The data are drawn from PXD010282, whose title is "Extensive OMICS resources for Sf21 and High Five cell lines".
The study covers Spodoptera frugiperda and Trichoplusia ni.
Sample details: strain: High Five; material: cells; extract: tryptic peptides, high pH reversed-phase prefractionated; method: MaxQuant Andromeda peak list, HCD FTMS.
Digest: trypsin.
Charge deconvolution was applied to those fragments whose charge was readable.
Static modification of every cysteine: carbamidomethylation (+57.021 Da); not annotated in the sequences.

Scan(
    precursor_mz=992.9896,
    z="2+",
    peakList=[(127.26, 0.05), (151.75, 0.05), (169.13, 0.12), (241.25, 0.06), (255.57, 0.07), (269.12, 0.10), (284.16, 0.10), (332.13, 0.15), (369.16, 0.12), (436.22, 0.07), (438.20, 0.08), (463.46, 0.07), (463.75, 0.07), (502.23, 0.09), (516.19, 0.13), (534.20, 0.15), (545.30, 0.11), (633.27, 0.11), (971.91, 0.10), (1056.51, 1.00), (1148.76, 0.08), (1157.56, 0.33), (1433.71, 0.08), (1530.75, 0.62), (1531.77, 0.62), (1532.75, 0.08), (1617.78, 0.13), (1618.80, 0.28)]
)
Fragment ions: 545.30 y5, 1056.51 y11, 1157.56 y12 +T, 1433.71 y14 +YL, 1530.75 y15 +P, 1617.78 y16 +S, 269.12 b3 +GNP, 438.20 b5-NH3, 284.16 int PVS
Top candidate: GNPVSPYLTPGNAGDIEGAR (good, 90%)
Modifications: none
Precursor error: -0.2 ppm
Intensity explained: 51%
Bond coverage: 7 of 19
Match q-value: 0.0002
Taxon: Trichoplusia ni
Observed mass: 1983.965 Da